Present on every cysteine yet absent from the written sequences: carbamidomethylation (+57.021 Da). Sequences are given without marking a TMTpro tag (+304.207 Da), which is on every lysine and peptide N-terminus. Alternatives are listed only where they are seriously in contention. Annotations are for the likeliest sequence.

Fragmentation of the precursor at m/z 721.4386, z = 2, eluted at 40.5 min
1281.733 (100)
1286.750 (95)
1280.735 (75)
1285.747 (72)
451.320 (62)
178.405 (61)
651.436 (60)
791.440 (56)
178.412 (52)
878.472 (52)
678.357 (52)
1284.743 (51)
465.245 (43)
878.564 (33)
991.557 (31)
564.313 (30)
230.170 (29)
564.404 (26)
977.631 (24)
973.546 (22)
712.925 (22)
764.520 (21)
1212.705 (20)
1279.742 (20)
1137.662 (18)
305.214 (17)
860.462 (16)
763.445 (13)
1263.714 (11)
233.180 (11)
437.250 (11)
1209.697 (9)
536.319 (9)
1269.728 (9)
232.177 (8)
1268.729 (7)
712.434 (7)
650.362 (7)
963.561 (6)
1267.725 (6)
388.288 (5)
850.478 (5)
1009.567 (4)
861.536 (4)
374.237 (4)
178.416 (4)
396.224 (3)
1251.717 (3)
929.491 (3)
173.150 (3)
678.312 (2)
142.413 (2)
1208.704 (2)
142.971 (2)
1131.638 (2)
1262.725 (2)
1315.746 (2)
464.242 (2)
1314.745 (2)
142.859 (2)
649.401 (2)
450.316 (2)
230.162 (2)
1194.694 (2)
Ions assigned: 451.320: y1+ +K; 564.404: y2+ +I; 651.436: y3+ +S; 764.520: y4+ +L; 878.564: y5+ +N; 977.631: y6+ +V; 465.245: b1+ +C; 564.313: b2+ +V; 678.357: b3+ +N; 791.440: b4+ +L; 878.472: b5+ +S; 991.557: b6+ +I; 861.536: y5-NH3+; 860.462: b5-H2O+; 973.546: b6-H2O+; 437.250: a1+; 536.319: a2+; 650.362: a3+; 763.445: a4+; 850.478: a5+; 963.561: a6+; 712.434: precursor-H2O++; 712.925: precursor-NH3++; 305.214: tag ion
Top candidate: CVNLSIK
Reliability: very strong
Next best: nothing close
Molecular formula: C51[13C]14H114N12[15N]4O17S; Calculated monoisotopic mass: 1440.8620 Da; Precursor mass error: +0.5 ppm; Bond coverage: 6 of 6; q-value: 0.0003; Species: Homo sapiens; Precursor neutral mass: 1440.863 Da; Residues the ladder does not order: none

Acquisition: Biological source: Homo sapiens. Recorded for this sample: strain: HCT116; material: cell lysate; extract: soluble fraction after 48-58 °C heat gradient; multiplexed treatments: water control, O-acetyl-ADP-ribose, ADP-ribose, nicotinamide, NAD, AMP (1 mM each). The digestion used trypsin. Which instrument and fragmentation? Orbitrap Fusion Lumos and HCD.